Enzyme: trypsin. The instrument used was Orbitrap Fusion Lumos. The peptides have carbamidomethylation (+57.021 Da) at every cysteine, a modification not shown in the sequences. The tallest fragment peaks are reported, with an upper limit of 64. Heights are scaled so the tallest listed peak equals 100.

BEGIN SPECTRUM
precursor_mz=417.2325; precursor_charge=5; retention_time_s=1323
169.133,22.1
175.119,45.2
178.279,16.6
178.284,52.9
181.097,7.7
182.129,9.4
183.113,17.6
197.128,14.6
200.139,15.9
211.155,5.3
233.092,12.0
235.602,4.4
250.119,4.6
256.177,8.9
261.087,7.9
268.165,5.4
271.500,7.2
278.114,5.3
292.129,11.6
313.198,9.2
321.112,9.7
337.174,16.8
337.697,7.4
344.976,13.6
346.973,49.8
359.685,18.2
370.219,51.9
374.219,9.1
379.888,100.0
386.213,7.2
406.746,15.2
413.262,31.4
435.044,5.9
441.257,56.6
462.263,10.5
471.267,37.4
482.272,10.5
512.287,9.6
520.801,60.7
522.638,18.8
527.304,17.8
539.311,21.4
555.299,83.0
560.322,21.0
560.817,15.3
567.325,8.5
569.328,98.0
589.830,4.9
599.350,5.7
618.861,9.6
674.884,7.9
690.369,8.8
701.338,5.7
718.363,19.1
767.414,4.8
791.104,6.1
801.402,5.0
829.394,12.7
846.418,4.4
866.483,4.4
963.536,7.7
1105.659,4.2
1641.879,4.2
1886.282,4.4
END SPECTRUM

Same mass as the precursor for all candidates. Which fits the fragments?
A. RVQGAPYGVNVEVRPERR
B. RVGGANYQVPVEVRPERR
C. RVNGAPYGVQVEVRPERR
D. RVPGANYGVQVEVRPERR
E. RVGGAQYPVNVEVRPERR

The peptide is RVGGANYQVPVEVRPERR (B). b and y ions matched in the spectrum: 10 for A, 17 for B, 8 for C, 7 for D and 11 for E.

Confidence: very strong
Interpreted peaks: internal-VP-CO (169.133), y(1) (175.119), internal-VP (197.128), internal-NY-CO (250.119), b(2) (256.177), y(6)^3 (271.500), internal-NY (278.114), internal-YQ (292.129), b(3) (313.198), b(7)^2 (359.685), b(4) (370.219), y(9)^3 (379.888), y(6)^2 (406.746), a(5) (413.262), b(5) (441.257), y(7)-H2O^2 (462.263), y(7)^2 (471.267), internal-EVRP (482.272), y(8)-NH3^2 (512.287), y(8)^2 (520.801), a(6) (527.304), b(6) (555.299), y(9)-H2O^2 (560.322), y(9)-NH3^2 (560.817), y(9)^2 (569.328), y(10)^2 (618.861), a(7) (690.369), b(7)-NH3 (701.338), b(7) (718.363), b(8)-NH3 (829.394), b(8) (846.418), y(13) (1641.879)